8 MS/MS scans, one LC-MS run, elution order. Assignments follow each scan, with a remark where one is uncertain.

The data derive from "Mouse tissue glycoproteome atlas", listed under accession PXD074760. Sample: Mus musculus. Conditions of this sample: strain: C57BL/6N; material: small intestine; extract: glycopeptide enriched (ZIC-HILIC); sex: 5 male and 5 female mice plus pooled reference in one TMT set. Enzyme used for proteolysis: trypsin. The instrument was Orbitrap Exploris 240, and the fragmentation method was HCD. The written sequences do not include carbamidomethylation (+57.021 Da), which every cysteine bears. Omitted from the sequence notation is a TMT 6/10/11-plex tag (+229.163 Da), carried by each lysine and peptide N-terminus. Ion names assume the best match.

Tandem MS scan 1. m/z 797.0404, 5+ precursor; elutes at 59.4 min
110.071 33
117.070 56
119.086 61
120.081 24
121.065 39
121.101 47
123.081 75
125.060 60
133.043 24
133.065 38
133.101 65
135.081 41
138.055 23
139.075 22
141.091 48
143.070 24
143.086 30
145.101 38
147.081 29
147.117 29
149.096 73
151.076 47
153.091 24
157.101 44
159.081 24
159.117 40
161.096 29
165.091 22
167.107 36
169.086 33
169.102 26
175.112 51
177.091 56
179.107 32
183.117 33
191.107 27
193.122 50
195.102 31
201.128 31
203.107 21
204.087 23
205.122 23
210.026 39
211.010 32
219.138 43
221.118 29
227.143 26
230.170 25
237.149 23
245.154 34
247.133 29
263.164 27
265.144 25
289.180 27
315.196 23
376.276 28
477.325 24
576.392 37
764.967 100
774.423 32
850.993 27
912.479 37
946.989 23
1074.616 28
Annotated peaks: 110.07 is imm. H; 120.08 is imm. F; 133.04 is imm. C(cam); 230.17 is intact tag; 376.28 is y1; 764.97 is y9^2; 774.42 is b13^2; 850.99 is y11^2; 912.48 is b15^2; 1074.62 is y7
Interpretation: TSVHSVVVGHSVEFECLALGDPKPQVTWSK (60%)

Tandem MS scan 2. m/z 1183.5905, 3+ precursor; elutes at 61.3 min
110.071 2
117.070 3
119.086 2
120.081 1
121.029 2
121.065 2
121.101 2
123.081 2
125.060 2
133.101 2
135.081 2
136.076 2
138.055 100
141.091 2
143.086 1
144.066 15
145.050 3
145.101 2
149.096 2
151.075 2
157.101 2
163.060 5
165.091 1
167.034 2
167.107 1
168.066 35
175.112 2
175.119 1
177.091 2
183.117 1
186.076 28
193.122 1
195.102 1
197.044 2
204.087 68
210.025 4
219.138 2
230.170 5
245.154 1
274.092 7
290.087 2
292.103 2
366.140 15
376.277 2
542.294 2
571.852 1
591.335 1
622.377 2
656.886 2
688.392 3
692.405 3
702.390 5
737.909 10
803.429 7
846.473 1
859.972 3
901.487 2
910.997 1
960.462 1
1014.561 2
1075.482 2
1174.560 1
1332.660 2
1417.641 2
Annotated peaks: 120.08 is imm. F; 175.12 is y1; 230.17 is intact tag; 571.85 is b6^2; 622.38 is b7^2; 702.39 is b8^2; 737.91 is b9^2; 803.43 is b10^2; 859.97 is b11^2; 901.49 is b12-H2O^2; 960.46 is y8-CH4SO; 1075.48 is y9-CH4SO; 1174.56 is y10-CH4SO; 1417.64 is y12-CH4SO
Interpretation: LKEAQNTCAMLTTFNEVDM[Oxidation]SNIQEMR (55%) or LKEAQNTCAMLTTFNEVDMSNIQEM[Oxidation]R (35%)
The peaks do not settle the modification site.
Organism: Mus musculus

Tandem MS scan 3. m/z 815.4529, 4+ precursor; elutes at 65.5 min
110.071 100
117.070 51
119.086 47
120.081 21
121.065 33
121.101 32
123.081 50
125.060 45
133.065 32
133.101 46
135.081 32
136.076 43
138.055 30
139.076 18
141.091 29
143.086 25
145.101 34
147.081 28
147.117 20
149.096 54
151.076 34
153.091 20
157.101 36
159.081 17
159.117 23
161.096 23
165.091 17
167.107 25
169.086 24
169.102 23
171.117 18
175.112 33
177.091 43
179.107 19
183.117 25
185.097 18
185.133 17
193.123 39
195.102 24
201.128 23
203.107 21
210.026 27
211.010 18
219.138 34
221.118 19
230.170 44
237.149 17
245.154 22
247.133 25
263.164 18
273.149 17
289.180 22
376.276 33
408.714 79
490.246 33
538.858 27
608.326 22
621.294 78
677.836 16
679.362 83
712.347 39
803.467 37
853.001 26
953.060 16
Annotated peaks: 110.07 is imm. H; 120.08 is imm. F; 136.08 is imm. Y; 230.17 is intact tag; 376.28 is y1; 408.71 is b5^2; 490.25 is b6^2; 538.86 is y5^2; 608.33 is b3; 621.29 is b8^2; 677.84 is b9^2; 679.36 is b4; 712.35 is b10-H2O^2; 803.47 is y10^2; 853.00 is y11^2; 953.06 is y13^2
Interpretation: SQYAHYFDLSLVNNSVDETLKK (90%)
Theoretical neutral mass: 3257.7541 Da
Intensity explained: 34%
Backbone bonds with an ion: 10 of 21
Organism: Mus musculus
Residues the ladder does not order: S1-Y3, F7-D8, S10-L11, N13-D17, E18-K21

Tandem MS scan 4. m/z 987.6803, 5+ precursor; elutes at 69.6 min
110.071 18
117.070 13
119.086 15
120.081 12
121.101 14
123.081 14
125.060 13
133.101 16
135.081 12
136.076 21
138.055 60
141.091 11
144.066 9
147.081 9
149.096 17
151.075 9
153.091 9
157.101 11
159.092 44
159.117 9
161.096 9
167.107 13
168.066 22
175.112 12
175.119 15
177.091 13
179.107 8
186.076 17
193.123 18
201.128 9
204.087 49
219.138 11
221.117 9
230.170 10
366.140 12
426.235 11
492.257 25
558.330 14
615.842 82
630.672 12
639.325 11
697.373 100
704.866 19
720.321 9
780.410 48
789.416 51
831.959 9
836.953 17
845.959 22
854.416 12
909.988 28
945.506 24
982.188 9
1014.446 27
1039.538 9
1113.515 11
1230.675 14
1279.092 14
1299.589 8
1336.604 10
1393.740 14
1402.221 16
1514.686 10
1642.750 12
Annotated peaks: 110.07 is imm. H; 120.08 is imm. F; 136.08 is imm. Y; 159.09 is imm. W; 175.12 is y1; 230.17 is intact tag; 426.24 is int PSLQ; 492.26 is y4; 558.33 is b6^2; 615.84 is b7^2; 639.33 is y5; 697.37 is b8^2; 780.41 is b10-H2O^2; 789.42 is b10^2; 836.95 is b11-H2O^2; 845.96 is b11^2; 854.42 is y7; 909.99 is b12^2; 945.51 is b13^2; 1014.45 is y8; 1039.54 is b15^2; 1113.52 is y9; 1230.68 is b7; 1299.59 is y10; 1393.74 is b8; 1514.69 is y13; 1642.75 is y14
Interpretation: KGELNDDYPSLQAMGWDGTEVGSFHVQSGAWVCSQFPGYR (90%)
Theoretical neutral mass: 4933.3270 Da
Intensity explained: 55%
Backbone bonds with an ion: 17 of 39
Organism: Mus musculus
Residues the ladder does not order: K1-D6, P9-S10, M14-G15, W16-V26, S28-A30, S34-Q35, P37-Y39

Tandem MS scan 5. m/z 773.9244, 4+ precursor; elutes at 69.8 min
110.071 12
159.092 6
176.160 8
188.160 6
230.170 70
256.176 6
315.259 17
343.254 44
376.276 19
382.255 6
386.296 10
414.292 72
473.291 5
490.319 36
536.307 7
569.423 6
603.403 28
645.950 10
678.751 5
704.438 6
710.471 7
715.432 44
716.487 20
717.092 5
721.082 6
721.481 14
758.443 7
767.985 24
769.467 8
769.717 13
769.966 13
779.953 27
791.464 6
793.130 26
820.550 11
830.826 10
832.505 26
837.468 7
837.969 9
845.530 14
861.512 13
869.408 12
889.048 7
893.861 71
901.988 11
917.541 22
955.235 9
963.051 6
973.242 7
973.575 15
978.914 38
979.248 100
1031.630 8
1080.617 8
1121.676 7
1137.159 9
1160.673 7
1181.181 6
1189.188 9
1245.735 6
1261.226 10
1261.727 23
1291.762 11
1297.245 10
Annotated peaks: 110.07 is imm. H; 159.09 is imm. W; 230.17 is intact tag; 315.26 is a1; 343.25 is b1; 376.28 is y1; 382.26 is b5^2; 536.31 is y2; 569.42 is b3; 767.99 is b10-H2O^2; 832.51 is b11-H2O^2; 869.41 is y5; 963.05 is b13^2
Interpretation: IIIHGFIDKGEENWLSDMCK (90%)
Theoretical neutral mass: 3091.6443 Da
Intensity explained: 23%
Backbone bonds with an ion: 7 of 19
Residues the ladder does not order: H4-G5, F6-N13, W14-L15, S16-M18
Probably mixed in: LAPPLVIKEDEIRESVEIINK, charge 4, m/z 773.98; its peaks: 414.29 is b2; 490.32 is y2; 603.40 is y3; 716.49 is y4; 721.48 is b5; 820.55 is b6; 845.53 is y5; 1031.63 is y7; 1160.67 is y8

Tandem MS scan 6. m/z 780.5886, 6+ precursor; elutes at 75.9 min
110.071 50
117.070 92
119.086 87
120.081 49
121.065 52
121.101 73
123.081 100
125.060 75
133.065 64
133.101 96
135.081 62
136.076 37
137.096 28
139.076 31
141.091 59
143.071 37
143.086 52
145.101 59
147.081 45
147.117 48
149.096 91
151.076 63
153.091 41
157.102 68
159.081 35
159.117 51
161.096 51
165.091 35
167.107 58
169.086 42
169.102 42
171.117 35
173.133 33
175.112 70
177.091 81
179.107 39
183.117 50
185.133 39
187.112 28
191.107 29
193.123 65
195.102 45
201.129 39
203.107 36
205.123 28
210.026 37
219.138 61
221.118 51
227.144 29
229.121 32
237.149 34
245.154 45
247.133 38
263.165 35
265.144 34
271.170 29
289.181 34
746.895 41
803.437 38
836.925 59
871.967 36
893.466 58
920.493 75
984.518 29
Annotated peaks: 110.07 is imm. H; 136.08 is imm. Y; 746.90 is y12^2; 803.44 is y13^2; 836.93 is b13^2; 871.97 is y14^2; 893.47 is b14^2; 920.49 is y15^2; 984.52 is b16-H2O^2
Interpretation: EGVYITEEIHNTGLLSALDLVEVNPHLATSEEEAKATAR (60%)

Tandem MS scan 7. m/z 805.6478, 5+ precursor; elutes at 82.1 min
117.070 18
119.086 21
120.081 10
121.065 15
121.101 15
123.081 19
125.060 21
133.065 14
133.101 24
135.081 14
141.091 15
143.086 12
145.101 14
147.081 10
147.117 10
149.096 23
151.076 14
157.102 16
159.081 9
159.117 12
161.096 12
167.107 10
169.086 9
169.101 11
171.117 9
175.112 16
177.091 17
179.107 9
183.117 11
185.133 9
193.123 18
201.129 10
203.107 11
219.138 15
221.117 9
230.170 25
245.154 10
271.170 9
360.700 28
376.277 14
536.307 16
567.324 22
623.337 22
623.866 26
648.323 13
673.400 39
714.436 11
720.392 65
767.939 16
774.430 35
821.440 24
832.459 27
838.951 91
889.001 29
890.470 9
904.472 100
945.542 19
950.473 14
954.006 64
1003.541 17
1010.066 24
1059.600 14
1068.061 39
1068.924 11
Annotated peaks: 230.17 is intact tag; 360.70 is y4^2; 376.28 is y1; 536.31 is y2; 567.32 is b7^2; 623.34 is y3; 623.87 is b8^2; 648.32 is b4; 673.40 is b9^2; 714.44 is int IEKN; 720.39 is y4; 767.94 is y9^2; 774.43 is b11^2; 821.44 is y5; 832.46 is y10^2; 838.95 is b12^2; 889.00 is y11^2; 904.47 is b13^2; 945.54 is y12^2; 954.01 is b14^2; 1003.54 is b15^2; 1010.07 is y13^2; 1059.60 is y14^2; 1068.06 is b16^2
Interpretation: ATMDAGKLVSDEMVVELIEKNLETPSCK (99%)
Theoretical neutral mass: 4023.1754 Da
Intensity explained: 60%
Backbone bonds with an ion: 18 of 27
Organism: Mus musculus
Residues the ladder does not order: A1-D4, A5-K7, S10-D11, K20-E23

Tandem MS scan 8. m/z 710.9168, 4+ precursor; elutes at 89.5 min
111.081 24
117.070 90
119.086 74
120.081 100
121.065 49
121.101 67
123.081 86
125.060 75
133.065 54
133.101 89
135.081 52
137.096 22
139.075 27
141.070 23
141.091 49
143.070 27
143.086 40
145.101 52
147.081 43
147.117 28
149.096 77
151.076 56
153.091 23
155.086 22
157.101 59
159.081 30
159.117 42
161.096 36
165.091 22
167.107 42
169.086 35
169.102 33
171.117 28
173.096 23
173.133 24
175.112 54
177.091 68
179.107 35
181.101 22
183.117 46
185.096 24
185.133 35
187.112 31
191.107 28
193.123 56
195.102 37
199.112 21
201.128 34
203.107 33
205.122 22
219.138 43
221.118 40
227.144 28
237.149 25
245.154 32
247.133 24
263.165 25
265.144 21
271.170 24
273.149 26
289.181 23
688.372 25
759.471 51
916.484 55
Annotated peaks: 120.08 is imm. F; 688.37 is b4; 759.47 is y10^2; 916.48 is b6
Interpretation: ESEIIDFFLGASLKDEVLK (60%)